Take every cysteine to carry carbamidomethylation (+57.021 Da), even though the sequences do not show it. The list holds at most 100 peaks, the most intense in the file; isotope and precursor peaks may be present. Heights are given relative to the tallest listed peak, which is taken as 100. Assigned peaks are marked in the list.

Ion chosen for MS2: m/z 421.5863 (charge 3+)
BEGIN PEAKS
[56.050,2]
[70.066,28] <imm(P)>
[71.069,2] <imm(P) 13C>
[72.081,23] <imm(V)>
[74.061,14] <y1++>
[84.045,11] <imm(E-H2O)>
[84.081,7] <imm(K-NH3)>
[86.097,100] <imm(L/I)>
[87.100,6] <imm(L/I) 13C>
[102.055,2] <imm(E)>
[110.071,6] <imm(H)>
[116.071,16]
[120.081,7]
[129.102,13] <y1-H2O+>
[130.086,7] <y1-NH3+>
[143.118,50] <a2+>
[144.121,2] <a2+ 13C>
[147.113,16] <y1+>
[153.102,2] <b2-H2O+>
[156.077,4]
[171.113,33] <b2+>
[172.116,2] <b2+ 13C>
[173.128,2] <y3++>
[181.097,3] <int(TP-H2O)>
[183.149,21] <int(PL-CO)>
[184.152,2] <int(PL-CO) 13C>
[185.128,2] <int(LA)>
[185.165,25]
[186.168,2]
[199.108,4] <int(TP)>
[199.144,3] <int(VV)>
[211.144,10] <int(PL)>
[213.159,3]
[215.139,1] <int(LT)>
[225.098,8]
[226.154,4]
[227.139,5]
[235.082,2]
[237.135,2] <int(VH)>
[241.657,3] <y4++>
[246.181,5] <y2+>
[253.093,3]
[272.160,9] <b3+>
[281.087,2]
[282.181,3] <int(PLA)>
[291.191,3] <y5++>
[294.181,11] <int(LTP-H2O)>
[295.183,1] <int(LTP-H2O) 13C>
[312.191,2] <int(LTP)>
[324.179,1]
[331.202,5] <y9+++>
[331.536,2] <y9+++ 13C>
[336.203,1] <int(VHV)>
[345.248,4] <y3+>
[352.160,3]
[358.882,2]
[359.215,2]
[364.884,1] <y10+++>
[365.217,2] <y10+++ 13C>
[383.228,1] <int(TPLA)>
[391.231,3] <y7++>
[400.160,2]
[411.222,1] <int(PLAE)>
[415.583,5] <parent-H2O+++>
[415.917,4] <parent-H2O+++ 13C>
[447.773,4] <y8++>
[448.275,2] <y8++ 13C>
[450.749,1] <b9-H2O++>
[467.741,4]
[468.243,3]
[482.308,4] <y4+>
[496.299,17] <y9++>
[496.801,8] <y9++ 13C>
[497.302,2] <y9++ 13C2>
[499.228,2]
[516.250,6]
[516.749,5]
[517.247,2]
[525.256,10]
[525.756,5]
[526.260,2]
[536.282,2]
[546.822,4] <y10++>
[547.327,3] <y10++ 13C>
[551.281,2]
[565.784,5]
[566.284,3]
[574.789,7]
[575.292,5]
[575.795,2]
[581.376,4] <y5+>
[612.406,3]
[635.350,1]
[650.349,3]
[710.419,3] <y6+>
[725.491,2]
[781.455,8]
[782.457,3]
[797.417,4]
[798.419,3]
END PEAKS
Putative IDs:
1) GLTPLAEVHVVK 99%
Calculated mass: 1261.7394 Da; Backbone bonds with an ion: 10 of 11; From protein: Uncharacterized protein (CNAG_04801, J9W087); Position in protein: 383-394; Precursor neutral mass: 1261.737 Da; Order taken from the database: G1-L2

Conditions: The specimen is from Cryptococcus neoformans VNI. Sample details: strain: clinical isolate 2807 (VNI); material: cytoplasmic protein extract of yeast cells; medium: minimal medium. The peptides come from proteins digested with trypsin. MS instrument: Q Exactive HF.